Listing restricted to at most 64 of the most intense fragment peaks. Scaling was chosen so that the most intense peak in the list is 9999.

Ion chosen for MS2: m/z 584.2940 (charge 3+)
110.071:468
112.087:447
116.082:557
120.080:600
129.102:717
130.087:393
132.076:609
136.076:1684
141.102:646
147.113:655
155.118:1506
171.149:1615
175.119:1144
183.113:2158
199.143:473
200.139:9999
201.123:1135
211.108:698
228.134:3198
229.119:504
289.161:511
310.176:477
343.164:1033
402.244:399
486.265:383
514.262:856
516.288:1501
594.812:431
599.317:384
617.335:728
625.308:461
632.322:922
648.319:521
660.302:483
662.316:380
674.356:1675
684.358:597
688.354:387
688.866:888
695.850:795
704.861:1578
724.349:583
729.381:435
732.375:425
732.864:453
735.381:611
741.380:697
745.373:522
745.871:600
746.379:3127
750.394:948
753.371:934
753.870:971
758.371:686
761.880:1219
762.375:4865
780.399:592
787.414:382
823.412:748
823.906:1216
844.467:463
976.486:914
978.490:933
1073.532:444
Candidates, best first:
#1 GGLDLTTQSLTVETC(+57.02)R (confidence 30%)
Neutral mass: 1749.860 Da
Fragment assignments: R-NH3 immonium 112.087 | y1 175.119 | a3 200.139 | b3 228.134 | b4 343.164 | y11(2+) 648.319 | y12-H2O(2+) 695.850 | y12(2+) 704.861 | y13-H2O(2+) 753.371 | y13-NH3(2+) 753.870 | y13(2+) 762.375

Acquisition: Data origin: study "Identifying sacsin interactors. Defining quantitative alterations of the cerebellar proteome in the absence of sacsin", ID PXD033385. Organisms in this study: Homo sapiens and Mus musculus. Conditions of this sample: strain: C57BL/6; material: cerebellum; genotype: Sacs knockout; extract: whole tissue lysate (8 M urea); method: Orbitrap Exploris 480. The protease here was trypsin. Peptides were fragmented with HCD.